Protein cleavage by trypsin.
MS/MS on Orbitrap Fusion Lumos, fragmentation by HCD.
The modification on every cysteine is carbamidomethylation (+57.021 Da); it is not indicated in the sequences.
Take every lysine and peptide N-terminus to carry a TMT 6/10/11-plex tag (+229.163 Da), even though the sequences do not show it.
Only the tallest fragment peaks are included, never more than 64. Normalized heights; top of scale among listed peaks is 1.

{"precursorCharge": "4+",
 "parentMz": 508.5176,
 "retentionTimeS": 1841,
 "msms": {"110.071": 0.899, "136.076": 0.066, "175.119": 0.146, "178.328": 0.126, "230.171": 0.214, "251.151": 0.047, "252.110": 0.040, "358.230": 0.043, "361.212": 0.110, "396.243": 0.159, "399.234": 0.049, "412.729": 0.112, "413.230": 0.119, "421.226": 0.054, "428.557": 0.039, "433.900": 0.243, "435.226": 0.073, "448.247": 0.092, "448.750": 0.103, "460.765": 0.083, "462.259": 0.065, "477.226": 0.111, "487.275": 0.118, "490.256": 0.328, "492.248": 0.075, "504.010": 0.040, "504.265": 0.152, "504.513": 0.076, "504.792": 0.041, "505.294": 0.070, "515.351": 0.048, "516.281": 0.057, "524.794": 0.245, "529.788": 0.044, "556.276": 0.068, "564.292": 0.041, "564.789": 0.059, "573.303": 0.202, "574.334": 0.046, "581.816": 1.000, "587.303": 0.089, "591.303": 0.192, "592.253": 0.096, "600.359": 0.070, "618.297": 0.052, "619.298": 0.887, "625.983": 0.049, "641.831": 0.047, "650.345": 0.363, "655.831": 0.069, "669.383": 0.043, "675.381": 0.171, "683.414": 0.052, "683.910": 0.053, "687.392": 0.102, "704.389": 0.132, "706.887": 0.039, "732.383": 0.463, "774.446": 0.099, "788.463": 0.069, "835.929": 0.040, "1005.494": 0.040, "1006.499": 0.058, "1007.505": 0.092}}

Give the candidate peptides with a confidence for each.
- MEELHNQEMQKR [confident, 99%]

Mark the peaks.
- y7 2+, 581.816
- imm H, 110.071
- b3, 619.298
- b4, 732.383
- y8 2+, 650.345
- b2, 490.256
- y6 2+, 524.794
- y8 3+, 433.900
- intact tag, 230.171
- y7-NH3 2+, 573.303
- a3, 591.303
- y4 2+, 396.243
- parent-NH3 4+, 504.265
- y1, 175.119
- a4, 704.389
- b1, 361.212
- y4-NH3, 774.446
- y5 2+, 460.765
- parent-NH3 4+ 13C, 504.513
- b6 2+, 492.248
- b5 2+, 435.226
- b7 2+, 556.276
- a2, 462.259
- y6-NH3 2+, 516.281
- y2-NH3, 515.351
- internal LH, 251.151
- y8-NH3 2+, 641.831
- y11 2+, 835.929
- internal HN, 252.110
- y9 2+, 706.887